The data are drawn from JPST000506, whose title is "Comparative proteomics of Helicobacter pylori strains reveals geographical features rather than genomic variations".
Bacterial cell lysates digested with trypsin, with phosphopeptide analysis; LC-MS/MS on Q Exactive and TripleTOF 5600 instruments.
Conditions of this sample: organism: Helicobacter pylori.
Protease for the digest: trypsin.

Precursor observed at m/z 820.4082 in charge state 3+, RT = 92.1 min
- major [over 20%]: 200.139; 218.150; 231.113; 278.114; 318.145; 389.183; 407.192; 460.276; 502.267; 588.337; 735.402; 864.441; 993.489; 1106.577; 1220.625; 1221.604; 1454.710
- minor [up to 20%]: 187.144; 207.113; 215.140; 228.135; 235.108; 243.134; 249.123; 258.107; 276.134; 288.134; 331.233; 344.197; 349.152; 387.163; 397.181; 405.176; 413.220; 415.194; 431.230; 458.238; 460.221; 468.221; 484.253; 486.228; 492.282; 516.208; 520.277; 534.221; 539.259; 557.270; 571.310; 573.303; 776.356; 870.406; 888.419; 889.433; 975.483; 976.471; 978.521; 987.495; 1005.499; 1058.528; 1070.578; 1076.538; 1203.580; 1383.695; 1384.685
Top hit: ASFTLAGGGSGVAYNIEEFQELAK
Estimated probability: 0.99
Modifications: none
Formula: C110H167N27O37
Calculated monoisotopic mass: 2458.2016 Da
Intensity explained: 77%
Neutral mass: 2458.203 Da
Order not shown by the fragments: A1-T4, A6-V12, A23-K24
Marked peaks:
993.49 → y8
864.44 → y7
735.40 → y6
231.11 → internal FT-H2O
1106.58 → y9
218.15 → y2
502.27 → b5-H2O
1220.63 → y10
389.18 → b4-H2O
460.28 → y4
278.11 → internal YN
200.14 → y2-H2O
588.34 → y5
407.19 → b4
1454.71 → y12
331.23 → y3
573.30 → b6-H2O
405.18 → internal EFQ
1005.50 → b12
1058.53 → b13-H2O
288.13 → b3-H2O
207.11 → internal SF-CO
215.14 → internal TL
276.13 → internal FQ
975.48 → y8-H2O
520.28 → b5
243.13 → internal IE
571.31 → y5-NH3
228.14 → internal NI
258.11 → internal QE
1076.54 → b13
492.28 → a5
249.12 → internal FT
235.11 → internal SF
976.47 → y8-NH3
888.42 → b11-H2O
987.50 → b12-H2O
534.22 → internal EEFQ
889.43 → b11-H2O isotope
387.16 → internal EFQ-H2O
349.15 → internal AYN
187.14 → internal TL-CO
1203.58 → y10-NH3